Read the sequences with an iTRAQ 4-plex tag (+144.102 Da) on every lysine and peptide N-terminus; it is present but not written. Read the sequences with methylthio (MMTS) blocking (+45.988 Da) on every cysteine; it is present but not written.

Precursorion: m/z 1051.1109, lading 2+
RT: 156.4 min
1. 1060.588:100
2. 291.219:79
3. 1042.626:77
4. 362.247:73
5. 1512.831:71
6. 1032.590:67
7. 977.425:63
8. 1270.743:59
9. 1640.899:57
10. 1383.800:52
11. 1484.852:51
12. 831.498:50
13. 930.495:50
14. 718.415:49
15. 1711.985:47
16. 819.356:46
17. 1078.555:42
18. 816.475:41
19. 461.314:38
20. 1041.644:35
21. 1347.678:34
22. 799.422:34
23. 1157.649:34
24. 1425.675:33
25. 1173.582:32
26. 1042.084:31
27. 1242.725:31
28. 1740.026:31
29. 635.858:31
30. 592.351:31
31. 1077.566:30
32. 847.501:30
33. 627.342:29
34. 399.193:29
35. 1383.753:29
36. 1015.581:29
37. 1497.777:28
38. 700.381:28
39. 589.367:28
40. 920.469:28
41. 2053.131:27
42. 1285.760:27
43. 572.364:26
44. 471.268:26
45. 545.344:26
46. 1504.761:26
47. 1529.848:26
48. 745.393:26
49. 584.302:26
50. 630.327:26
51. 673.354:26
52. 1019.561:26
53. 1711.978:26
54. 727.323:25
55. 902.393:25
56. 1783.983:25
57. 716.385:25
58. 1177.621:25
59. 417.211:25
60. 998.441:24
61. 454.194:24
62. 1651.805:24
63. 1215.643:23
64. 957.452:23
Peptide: ISSIRDMLPILEQVAK, probability 0.99
Formula: C88[13C]6H165N23[15N]2O26S
Cleavages seen: 10 of 15
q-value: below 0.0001
Source protein: Chaperonin GroEL (groEL, B5EN19)
Measured neutral mass: 2100.207 Da
Peak labels:
ion	m/z
y1	291.22
y2	362.25
y3	461.31
b4	545.34
y4-NH3	572.36
y4	589.37
b10-NH3++	627.34
b10++	635.86
y5	718.42
b6-NH3	799.42
b6	816.48
y6	831.50
b7-NH3	930.50
a8	1032.59
y8	1041.64
b8	1060.59
b9	1157.65
a10	1242.73
b10	1270.74
y10	1285.76
y11-NH3	1383.75
b11	1383.80
a12	1484.85
b12	1512.83
b13	1640.90

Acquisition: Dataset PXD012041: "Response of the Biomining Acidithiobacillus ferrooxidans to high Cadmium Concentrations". Sample: Acidithiobacillus ferrooxidans ATCC 53993. Conditions of this sample: strain: ATCC 53993; material: cells; itraq mix: control (114), adapted to 100 mM CdSO4 (115), 60 min shock in 75 mM CdSO4 (116). Peptides were produced with trypsin as the protease. Analysis was carried out on TripleTOF 5600.